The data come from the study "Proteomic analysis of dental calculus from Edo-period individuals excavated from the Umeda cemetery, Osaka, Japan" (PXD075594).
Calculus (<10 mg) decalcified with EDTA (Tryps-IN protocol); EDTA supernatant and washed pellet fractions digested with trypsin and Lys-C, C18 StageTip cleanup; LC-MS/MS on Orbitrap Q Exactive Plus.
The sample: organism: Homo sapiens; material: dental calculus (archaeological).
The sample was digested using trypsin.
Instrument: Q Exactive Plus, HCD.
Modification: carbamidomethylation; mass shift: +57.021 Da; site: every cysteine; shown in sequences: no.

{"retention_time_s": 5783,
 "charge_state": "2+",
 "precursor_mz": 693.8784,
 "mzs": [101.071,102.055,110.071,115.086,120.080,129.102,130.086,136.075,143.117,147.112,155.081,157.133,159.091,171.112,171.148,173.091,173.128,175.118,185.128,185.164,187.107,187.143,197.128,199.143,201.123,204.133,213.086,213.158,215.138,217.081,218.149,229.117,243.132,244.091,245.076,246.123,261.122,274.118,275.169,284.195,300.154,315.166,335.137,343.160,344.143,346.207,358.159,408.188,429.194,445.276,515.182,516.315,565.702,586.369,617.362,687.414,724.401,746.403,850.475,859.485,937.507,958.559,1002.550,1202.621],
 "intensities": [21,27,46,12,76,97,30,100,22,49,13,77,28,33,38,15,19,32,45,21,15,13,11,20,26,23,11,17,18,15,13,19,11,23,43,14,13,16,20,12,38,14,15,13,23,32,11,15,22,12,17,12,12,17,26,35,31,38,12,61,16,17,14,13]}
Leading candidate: ALDEVLETAVAAGK [99%]
PTMs: none; Mass error: +1.5 ppm; Share of listed intensity explained: 41%; Cleavages seen: 12 of 13; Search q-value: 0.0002; Stretches of unproven order: A1-L2
Assigned peaks: 129.102: y1-H2O | 157.133: a2 | 859.485: y9 | 147.112: y1 | 185.128: b2 | 300.154: b3 | 746.403: y8 | 346.207: y4 | 130.086: y1-NH3 | 102.055: imm. E | 617.362: y7 | 344.143: internal DEV | 204.133: y2 | 429.194: b4 | 275.169: y3 | 958.559: y10 | 187.107: y2-NH3 | 1202.621: y12 | 516.315: y6 | 445.276: y5 | 358.159: internal LDE